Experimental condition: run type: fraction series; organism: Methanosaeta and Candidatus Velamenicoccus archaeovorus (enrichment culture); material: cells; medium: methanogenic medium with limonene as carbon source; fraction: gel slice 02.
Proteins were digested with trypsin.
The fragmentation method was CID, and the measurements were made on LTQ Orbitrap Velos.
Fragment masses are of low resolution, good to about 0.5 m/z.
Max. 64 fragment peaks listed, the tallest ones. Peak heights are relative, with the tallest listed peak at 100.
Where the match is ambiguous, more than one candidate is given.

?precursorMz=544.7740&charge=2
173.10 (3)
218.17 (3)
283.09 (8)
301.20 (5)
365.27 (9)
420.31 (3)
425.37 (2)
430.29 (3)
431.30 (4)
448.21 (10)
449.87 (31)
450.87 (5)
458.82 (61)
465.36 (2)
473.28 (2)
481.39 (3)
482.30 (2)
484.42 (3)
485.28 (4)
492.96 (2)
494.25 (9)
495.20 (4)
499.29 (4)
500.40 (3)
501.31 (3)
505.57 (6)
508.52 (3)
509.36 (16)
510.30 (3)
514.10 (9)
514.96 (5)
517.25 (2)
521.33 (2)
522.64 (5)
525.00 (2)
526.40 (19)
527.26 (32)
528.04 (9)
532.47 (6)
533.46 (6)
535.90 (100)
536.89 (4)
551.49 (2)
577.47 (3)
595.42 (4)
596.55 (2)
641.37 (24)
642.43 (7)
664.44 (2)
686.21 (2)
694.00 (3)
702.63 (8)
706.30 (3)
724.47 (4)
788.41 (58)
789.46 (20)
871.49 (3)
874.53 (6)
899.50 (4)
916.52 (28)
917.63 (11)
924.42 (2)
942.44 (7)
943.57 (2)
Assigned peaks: y2 +AK (218.17) | y3 +F (365.27) | y4 +E (494.25) | y5 +F (641.37) | y6 +F (788.41) | y7 +Q (916.52) | y7 2+ (458.82) | y8 2+ +T (509.36) | b2 +AT (173.10) | b3 +Q (301.20) | b4 +F (448.21) | b5 +F (595.42) | b6 +E (724.47) | b7 +F (871.49) | b8 +A (942.44) | y7-NH3 (899.50) | y7-H2O 2+ (449.87) | b3-H2O (283.09) | b4-H2O (430.29) | b4-NH3 (431.30) | b6-H2O (706.30) | b8-H2O (924.42) | p-H2O 2+ (535.90) | y4 13C (495.20) | b5 13C (596.55) | y5 13C (642.43) | y6 13C (789.46) | y7 13C (917.63) | b8 13C (943.57)
Putative IDs:
* ATQFFEFAK (near certain)
Molecular formula: C53H73N11O14 | Precursor neutral mass: 1087.533 Da